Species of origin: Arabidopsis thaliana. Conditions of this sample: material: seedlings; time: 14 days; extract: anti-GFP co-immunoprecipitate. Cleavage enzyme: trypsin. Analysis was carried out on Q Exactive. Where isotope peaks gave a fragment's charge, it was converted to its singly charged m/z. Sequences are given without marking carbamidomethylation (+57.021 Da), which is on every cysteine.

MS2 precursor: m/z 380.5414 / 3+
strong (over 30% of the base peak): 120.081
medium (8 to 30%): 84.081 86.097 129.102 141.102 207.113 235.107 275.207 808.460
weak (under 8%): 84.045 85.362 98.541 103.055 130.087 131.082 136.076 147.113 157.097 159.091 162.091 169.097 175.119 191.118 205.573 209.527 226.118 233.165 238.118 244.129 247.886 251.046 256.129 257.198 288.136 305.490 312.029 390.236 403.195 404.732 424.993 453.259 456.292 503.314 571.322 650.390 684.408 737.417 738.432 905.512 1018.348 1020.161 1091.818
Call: FSPASFLDKK, probability 99%
Modified residues: none
Molecular formula: C54H82N12O15
Precursor error: +0.1 ppm
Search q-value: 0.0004
Order not fixed by the main ion series: F1-S2
Labelled peaks:
Imm-K-NH3: 84.081
Imm-L/I: 86.097
Imm-F: 120.081
y(1)-H2O: 129.102
y(1)-NH3: 130.087
internal-PA-CO: 141.102
y(1): 147.113
internal-PA: 169.097
a(2): 207.113
b(2): 235.107
internal-SPA-H2O: 238.118
internal-DK: 244.129
internal-SPA: 256.129
y(2)-H2O: 257.198
y(2): 275.207
y(3): 390.236
b(4): 403.195
y(7)++: 404.732
y(8)++: 453.259
y(4): 503.314
y(5): 650.390
y(6): 737.417
y(7): 808.460
y(8): 905.512